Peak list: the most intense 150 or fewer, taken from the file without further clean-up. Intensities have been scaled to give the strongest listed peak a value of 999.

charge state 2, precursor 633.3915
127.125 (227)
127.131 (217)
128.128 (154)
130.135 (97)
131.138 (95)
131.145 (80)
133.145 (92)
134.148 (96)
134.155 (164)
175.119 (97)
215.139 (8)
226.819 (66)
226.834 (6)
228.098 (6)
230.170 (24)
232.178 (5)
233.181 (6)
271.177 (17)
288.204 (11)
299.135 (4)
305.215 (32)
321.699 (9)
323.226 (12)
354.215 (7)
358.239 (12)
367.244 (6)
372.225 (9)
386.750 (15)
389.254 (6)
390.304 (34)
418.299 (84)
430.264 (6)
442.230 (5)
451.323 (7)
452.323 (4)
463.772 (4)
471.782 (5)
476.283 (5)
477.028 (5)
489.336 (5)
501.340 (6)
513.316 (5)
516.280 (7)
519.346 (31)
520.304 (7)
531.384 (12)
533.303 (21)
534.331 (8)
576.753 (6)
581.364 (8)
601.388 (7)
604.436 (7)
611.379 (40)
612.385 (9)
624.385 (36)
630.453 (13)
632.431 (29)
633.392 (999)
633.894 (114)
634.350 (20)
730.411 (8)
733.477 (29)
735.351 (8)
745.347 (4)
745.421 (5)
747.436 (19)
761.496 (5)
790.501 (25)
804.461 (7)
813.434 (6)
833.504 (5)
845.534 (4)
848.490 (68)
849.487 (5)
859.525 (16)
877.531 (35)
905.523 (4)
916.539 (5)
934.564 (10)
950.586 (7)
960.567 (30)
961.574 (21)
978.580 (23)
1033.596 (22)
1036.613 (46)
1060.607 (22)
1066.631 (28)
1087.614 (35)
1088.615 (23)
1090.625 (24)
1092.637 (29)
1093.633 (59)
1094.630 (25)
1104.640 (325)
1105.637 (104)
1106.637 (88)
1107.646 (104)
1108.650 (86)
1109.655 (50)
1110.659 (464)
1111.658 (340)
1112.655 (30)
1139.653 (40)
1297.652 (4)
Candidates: {"(tmtpro)-LTLTGSTLR": "fairly high"}
Modified residues: a TMTpro tag on the N-terminus; Calculated monoisotopic mass: 1264.7675 Da; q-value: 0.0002; Protein: Quinone oxidoreductase (qor, Q6MQZ6); Protein positions: 257-265; Species: Bdellovibrio bacteriovorus; Neutral mass: 1264.768 Da; Order taken from the database: L3-T4
Peaks accounted for:
ion	m/z
y1	175.119
y2	288.204
y3	389.254
y4	476.283
y5	533.303
y7	747.436
y8	848.490
b1	418.299
b2	519.346
b4	733.477
b5	790.501
b6	877.531
b7	978.580
y2-NH3	271.177
y3-NH3	372.225
y5-NH3	516.280
y7-NH3	730.411
b2-H2O	501.340
b6-H2O	859.525
b7-H2O	960.567
a1	390.304
a3	604.436
a7	950.586
p-H2O++	624.385
p++	633.392
whole tag	305.215
reporter	127.125
reporter	127.131
reporter	128.128
reporter	130.135
reporter	131.138
reporter	131.145
reporter	133.145
reporter	134.148
reporter	134.155
p++ M+1	633.894
y8 M+1	849.487
b7-H2O M+1	961.574

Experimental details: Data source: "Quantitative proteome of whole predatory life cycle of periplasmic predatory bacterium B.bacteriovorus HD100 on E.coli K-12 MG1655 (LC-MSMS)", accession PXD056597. The sample was sourced from Bdellovibrio bacteriovorus HD100. Experimental condition: strain: HD100 and K-12 MG1655; material: cell pellet; genotype: wild type; medium: Ca/HEPES buffer. For digestion, trypsin was used. Measured on Orbitrap Fusion Lumos.